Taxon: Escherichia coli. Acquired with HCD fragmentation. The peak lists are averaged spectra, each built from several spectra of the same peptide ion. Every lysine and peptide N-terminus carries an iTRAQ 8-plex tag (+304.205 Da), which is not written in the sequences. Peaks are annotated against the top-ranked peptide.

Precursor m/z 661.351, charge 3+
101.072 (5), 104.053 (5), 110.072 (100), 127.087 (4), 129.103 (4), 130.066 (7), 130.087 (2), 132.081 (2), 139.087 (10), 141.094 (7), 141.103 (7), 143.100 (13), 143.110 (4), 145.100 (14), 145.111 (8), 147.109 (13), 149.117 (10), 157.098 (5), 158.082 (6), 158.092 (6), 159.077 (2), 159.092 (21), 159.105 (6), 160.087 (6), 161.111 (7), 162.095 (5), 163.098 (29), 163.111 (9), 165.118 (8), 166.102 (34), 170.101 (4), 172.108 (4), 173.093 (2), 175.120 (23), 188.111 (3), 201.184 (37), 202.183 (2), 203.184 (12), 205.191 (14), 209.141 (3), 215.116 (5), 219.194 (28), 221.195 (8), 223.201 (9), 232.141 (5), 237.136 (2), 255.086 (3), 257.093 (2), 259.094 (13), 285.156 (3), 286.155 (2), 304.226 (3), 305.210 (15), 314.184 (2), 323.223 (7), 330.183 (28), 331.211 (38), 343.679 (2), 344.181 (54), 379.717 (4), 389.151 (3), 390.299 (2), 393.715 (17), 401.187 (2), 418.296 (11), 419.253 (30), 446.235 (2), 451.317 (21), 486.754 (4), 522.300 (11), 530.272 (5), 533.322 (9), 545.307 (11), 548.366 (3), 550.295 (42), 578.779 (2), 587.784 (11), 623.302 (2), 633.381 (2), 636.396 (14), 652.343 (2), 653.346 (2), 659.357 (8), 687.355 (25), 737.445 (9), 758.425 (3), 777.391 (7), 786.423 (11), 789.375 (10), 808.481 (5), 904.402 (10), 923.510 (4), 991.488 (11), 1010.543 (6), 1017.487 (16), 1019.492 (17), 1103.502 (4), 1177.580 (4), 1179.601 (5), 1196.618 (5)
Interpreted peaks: 451.317 (y1) | 636.396 (y3) | 737.445 (y4) | 808.481 (y5) | 923.510 (y6) | 1010.543 (y7) | 1196.618 (y8) | 419.253 (b1) | 550.295 (b2) | 687.355 (b3) | 344.181 (b3^2+) | 786.423 (b4) | 393.715 (b4^2+) | 486.754 (b5^2+) | 530.272 (b6^2+) | 587.784 (b7^2+) | 623.302 (b8^2+) | 1179.601 (y8-17) | 578.779 (b7-18^2+) | 522.300 (a2) | 659.357 (a3) | 758.425 (a4) | 389.151 (internal WSD) | 101.072 (imm. Q) | 104.053 (imm. M) | 110.072 (imm. H) | 159.092 (imm. W) | 305.210 (cleaved tag)
First choice: NMHVWSDATGQK
P(correct): 0.99
Close rivals: none close
Mods: only the fixed ones | Molecular formula: C72[13C]14H136N24[15N]2O25S | Share of listed intensity explained: 42% | Protein match: Inner membrane lipoprotein DcrB (dcrB, P0AEE1) | Protein's organism: Escherichia coli